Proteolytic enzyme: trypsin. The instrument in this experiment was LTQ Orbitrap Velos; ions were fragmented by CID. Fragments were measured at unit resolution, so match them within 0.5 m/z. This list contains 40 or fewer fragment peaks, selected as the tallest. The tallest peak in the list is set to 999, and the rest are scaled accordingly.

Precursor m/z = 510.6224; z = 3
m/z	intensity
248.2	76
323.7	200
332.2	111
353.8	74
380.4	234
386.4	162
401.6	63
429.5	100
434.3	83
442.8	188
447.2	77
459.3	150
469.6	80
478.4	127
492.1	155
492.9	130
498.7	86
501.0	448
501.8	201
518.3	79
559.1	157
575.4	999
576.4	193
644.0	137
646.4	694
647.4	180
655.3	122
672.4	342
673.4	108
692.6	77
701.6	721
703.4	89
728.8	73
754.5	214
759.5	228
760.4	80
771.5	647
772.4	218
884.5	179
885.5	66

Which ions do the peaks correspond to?
y3 332.2; y4 447.2; y5 518.3; y6 575.4; y7 646.4; y7 2+ 323.7; y8 759.5; y8 2+ 380.4; y13 2+ 644.0; y14 2+ 701.6; b6 672.4; b7 771.5; b7 2+ 386.4; b8 884.5; b8 2+ 442.8; b9 2+ 478.4; b7-NH3 754.5; y6 isotope 576.4; y7 isotope 647.4; b6 isotope 673.4; y8 isotope 760.4; b7 isotope 772.4; b8 isotope 885.5

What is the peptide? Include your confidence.
KDDTVIVIAGADKGK (prob. 99%)

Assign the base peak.
m/z 575.4, ion y6, the last 6 residues (GADKGK), charge 1+.

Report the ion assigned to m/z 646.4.
The peak at m/z 646.4 belongs to y7, i.e. the last 7 residues (AGADKGK), charge 1+.

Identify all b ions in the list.
b6, b7, b8 and b9.